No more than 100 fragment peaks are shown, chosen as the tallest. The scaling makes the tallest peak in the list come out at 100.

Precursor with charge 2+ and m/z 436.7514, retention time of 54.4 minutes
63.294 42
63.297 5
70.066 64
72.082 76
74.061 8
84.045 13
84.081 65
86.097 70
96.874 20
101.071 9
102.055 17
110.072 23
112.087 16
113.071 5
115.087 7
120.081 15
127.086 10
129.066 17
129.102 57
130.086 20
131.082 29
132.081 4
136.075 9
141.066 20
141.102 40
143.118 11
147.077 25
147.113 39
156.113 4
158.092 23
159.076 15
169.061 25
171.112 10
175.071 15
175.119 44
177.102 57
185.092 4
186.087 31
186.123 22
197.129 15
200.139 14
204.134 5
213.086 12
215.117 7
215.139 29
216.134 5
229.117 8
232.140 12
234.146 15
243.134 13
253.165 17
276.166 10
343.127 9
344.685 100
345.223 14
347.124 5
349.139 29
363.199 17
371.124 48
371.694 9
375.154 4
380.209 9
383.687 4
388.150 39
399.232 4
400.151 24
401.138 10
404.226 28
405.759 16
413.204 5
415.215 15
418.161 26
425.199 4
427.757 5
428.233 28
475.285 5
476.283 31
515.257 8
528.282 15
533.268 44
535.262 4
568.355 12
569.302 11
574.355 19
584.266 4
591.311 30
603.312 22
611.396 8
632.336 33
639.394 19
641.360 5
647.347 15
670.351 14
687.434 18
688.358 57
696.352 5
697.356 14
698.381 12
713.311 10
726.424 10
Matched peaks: y1 +R = 175.119; y2 +G = 232.140; y3 +L = 345.223; y5 +EE = 603.312; y6^2 +R = 380.209; b3 +LRE = 399.232; b4 +E = 528.282; b5 +L = 641.360; b6 +G = 698.381; y1-NH3 = 158.092; y2-NH3 = 215.117; y6-NH3^2 = 371.694; b2-NH3 = 253.165; p-NH3^2 = 428.233; immonium E-H2O = 84.045; immonium L/I = 86.097; immonium E = 102.055; immonium R-NH3 = 112.087
Rank 1: LREELGR
Confidence: 90%
Could also be: nothing close
PTMs: none
Mass error: +0.8 ppm
Matched intensity: 17%
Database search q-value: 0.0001
Residues whose order the peaks leave open: none

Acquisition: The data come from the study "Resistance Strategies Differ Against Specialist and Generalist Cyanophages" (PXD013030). Experimental condition: organism: Synechococcus; treatment: cyanophage infection. Peptides were generated by digestion with trypsin. Fragmentation by HCD; spectra measured on Q Exactive.